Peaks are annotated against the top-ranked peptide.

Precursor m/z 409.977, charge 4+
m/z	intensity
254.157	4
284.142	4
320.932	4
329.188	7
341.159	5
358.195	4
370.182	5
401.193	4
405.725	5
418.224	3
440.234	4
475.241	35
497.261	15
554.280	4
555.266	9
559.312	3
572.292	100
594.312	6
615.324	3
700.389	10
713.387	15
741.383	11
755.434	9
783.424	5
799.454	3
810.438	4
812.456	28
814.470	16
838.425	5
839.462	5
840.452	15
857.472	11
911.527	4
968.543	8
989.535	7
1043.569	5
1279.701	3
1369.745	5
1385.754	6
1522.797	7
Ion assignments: 572.292 -> y5; 475.241 -> y4; 497.261 -> internal GPWR; 700.389 -> y6; 555.266 -> y5-NH3; 1522.797 -> y13-NH3; 1385.754 -> y11; 594.312 -> b5; 405.725 -> parent-NH3(4+); 838.425 -> b7; 1043.569 -> y9; 341.159 -> internal GPW; 783.424 -> internal PWRPFV; 810.438 -> a7; 401.193 -> y3-NH3; 418.224 -> y3; 799.454 -> y7
Likeliest peptide: PGPWRPFVKPGGWR 99%
Modifications: none
Calculated monoisotopic mass: 1635.8787 Da
Explained intensity: 56%
Bond coverage: 7 of 13
Protein: Eukaryotic translation initiation factor 3 subunit A (Eif3a, P23116)
Location: 1127-1140
Protein's organism: Mus musculus
Neutral mass: 1635.879 Da

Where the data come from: The sample is from Mus musculus. Experimental condition: treatment: proximity-dependent biotinylation of Lima1 interactors; extract: anti-biotin antibody enrichment of biotinylated peptides. The protease used was trypsin. Tandem mass spectra were obtained on timsTOF Pro. Fragment m/z values are singly charged equivalents where a charge could be assigned, and as recorded otherwise.